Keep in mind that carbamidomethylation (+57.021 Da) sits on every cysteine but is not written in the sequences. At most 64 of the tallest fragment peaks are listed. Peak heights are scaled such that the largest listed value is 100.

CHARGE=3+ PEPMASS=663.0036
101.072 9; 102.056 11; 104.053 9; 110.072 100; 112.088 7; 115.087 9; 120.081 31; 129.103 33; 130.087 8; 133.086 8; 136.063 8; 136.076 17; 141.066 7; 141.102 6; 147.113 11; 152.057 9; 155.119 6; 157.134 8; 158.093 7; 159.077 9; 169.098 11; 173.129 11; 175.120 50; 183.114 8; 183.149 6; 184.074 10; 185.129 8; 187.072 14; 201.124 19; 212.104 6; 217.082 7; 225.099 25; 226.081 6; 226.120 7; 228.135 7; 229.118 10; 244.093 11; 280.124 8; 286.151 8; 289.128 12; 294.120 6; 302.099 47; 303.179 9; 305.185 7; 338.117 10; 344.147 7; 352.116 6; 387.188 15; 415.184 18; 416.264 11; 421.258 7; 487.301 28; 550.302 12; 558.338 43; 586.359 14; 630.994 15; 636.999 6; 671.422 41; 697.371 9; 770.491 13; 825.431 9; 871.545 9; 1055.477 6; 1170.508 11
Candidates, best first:
#1 ADDLISEENETVLAALQR (99%)
Theoretical neutral mass: 1985.9906 Da
Error: -0.8 ppm
Backbone bonds with an ion: 11 of 17
Protein match: Cytochrome b-c1 complex subunit 7 (qcr7, Q871K1)
Measured neutral mass: 1985.989 Da
Stretches of unproven order: A1-D2, I5-E10
Peak labels:
175.120 y1
302.099 b3
558.338 y5
671.422 y6
487.301 y4
415.184 b4
387.188 a4
187.072 b2
770.491 y7
102.056 imm. E
416.264 y3
159.077 a2
871.545 y8
101.072 imm. Q
303.179 y2
286.151 y2-NH3
344.147 internal-DDL
158.093 y1-NH3
112.088 imm. R-NH3

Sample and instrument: Taxonomy: Neurospora crassa. The sample: strain: FGSC 2489; genotype: wild type; medium: Vogel's salts, pre-grown on 2% sucrose; treatment: cellobiose; dose: 0.5%; time: 2 minute; extract: IMAC phosphopeptide enrichment. Digestion of the proteins employed trypsin. For these measurements the instrument was Q Exactive.